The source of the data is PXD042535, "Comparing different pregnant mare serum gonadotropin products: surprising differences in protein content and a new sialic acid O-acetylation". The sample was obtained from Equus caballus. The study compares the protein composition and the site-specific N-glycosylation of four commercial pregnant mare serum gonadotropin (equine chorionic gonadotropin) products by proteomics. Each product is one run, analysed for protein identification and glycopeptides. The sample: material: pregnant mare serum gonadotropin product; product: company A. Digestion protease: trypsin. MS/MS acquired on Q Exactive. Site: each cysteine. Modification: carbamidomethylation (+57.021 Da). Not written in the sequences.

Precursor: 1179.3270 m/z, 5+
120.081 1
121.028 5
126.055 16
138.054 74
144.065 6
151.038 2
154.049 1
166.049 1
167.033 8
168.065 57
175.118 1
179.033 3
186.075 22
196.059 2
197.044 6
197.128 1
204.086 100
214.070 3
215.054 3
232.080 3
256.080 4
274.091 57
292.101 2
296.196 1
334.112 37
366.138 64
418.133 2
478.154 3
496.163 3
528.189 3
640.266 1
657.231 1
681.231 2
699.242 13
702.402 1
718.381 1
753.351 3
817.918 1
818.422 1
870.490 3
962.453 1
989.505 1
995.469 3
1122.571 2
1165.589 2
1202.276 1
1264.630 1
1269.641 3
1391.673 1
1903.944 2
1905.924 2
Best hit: unidentified
Neutral mass: 5891.599 Da